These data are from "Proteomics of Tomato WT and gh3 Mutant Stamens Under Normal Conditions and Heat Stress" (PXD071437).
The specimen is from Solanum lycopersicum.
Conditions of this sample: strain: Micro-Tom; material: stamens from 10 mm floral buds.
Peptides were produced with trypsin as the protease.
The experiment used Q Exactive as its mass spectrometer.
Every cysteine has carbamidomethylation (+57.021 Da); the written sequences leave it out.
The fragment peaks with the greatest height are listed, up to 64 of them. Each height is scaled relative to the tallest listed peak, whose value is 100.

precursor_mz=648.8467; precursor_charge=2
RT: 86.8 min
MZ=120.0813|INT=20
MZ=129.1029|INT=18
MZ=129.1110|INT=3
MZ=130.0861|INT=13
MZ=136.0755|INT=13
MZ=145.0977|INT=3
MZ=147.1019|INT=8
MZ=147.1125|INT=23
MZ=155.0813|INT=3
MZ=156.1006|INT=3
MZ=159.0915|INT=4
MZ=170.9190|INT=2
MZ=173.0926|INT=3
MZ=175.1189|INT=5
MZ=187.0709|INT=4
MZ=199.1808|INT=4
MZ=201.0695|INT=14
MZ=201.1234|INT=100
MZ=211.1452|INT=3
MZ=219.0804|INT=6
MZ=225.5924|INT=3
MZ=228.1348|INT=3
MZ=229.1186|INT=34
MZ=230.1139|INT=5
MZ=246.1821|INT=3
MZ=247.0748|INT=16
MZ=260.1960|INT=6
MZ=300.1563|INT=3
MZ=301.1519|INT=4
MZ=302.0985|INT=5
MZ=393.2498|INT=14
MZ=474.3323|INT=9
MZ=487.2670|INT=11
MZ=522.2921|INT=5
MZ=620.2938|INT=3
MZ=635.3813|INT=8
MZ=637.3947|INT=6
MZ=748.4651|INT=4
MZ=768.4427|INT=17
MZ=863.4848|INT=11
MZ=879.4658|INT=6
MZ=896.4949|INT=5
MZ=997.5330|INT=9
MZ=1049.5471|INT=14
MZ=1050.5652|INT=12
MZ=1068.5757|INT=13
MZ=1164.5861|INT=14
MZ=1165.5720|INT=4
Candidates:
  DIATQMYTILK (confident)
Theoretical neutral mass: 1295.6795 Da | Precursor mass error: -0.5 ppm | Explained intensity: 61% | Bond coverage: 8 of 10 | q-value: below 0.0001 | Protein's organism: Solanum lycopersicum
Peak annotations: 201.12 [a2]; 229.12 [b2]; 147.11 [y1]; 129.10 [y1-H2O]; 768.44 [y6]; 1068.58 [y9]; 136.08 [immonium Y]; 130.09 [y1-NH3]; 1050.57 [y9-H2O]; 474.33 [y4]; 997.53 [y8]; 637.39 [y5]; 879.47 [y7-NH3]; 260.20 [y2]; 896.49 [y7]; 230.11 [int(TQ)]; 301.15 [int(ATQ)]; 155.08 [int(AT-H2O)]; 145.10 [int(AT-CO)]; 300.16 [b3]; 173.09 [int(AT)]
Apparently also in the isolation window: MDGEDLLEFVK (2+), giving 246.18 [y2]; 247.07 [b2]; 393.25 [y3]; 522.29 [y4]; 635.38 [y5]; 748.47 [y6]; 863.48 [y7]; 1049.55 [y9]; 1164.59 [y10]